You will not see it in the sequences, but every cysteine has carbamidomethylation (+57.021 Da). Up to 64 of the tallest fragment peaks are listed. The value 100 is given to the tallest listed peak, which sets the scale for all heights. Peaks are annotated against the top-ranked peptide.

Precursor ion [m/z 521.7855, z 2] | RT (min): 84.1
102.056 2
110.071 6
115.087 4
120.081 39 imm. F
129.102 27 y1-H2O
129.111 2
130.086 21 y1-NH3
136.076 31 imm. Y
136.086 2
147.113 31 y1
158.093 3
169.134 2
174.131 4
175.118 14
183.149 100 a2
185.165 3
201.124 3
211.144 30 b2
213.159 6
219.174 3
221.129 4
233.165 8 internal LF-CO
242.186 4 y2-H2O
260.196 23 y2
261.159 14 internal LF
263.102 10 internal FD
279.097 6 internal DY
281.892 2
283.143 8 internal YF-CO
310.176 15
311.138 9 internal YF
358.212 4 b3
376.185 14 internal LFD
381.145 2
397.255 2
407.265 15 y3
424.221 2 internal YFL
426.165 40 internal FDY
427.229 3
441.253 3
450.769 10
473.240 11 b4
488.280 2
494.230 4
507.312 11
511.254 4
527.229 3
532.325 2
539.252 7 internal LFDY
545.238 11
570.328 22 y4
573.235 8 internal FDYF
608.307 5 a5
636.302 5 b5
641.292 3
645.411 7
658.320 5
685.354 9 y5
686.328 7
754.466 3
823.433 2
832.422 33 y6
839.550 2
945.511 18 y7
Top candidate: PLFDYFLK
Assignment confidence: 99%
Also possible: none
Modified residues: none; Formula: C54H75N9O12; Error: +2.8 ppm; Backbone bonds with an ion: 7 of 7; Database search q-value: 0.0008; Neutral mass: 1041.556 Da; Order not shown by the fragments: none

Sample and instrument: The sample comes from Homo sapiens. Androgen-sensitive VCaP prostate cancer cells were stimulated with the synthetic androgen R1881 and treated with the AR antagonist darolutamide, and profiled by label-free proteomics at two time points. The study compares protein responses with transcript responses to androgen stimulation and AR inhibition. Sample details: strain: VCaP; material: prostate cancer cell line. The protease here was trypsin. Instrument: Q Exactive Plus, HCD.